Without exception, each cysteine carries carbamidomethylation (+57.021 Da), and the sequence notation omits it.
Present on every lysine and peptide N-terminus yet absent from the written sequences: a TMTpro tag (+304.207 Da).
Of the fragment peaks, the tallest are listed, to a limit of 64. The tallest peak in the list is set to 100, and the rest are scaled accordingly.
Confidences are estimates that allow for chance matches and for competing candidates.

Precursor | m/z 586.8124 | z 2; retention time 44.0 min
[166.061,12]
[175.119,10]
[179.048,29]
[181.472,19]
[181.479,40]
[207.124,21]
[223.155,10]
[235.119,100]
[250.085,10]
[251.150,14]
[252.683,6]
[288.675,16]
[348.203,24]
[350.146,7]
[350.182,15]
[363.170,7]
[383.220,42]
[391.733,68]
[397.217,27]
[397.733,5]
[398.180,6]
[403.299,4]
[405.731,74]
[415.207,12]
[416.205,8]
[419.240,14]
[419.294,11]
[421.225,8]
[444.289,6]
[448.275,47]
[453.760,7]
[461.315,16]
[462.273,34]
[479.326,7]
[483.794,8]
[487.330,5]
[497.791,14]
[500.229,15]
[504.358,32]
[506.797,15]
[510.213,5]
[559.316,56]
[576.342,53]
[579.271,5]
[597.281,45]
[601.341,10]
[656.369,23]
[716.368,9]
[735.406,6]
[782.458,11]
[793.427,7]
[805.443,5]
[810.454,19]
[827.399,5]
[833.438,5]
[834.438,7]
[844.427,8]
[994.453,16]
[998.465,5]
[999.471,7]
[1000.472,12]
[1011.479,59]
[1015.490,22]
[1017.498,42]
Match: RDPHLAC
Confidence: very strong
Alternatives: none close
Modifications: only the fixed ones | Theoretical neutral mass: 1171.6093 Da | Precursor mass error: +0.8 ppm | Share of listed intensity explained: 39% | Backbone bonds with an ion: 6 of 6 | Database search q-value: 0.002 | Neutral mass: 1171.610 Da | Cleavage: one end was not made by the enzyme | Residues the ladder does not order: none
Peak labels:
179.048	y1
250.085	y2
363.170	y3
500.229	y4
597.281	y5
461.315	b1
576.342	b2
810.454	b4
405.731	b4 2+
462.273	b5 2+
497.791	b6 2+
559.316	b2-NH3
656.369	b3-NH3
793.427	b4-NH3
397.217	b4-NH3 2+
453.760	b5-NH3 2+
782.458	a4
348.203	internal-PHL
350.146	internal-DPH
419.240	internal-PHLA

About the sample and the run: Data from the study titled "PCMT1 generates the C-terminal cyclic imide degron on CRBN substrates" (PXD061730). The study covers Homo sapiens and Mus musculus. Sample details: run type: fraction series; material: hippocampus; tmt channels: wild type and Crbn knockout mice (4 each); fraction: 14. Proteolysis: trypsin. Spectra were recorded on Orbitrap Eclipse using HCD fragmentation.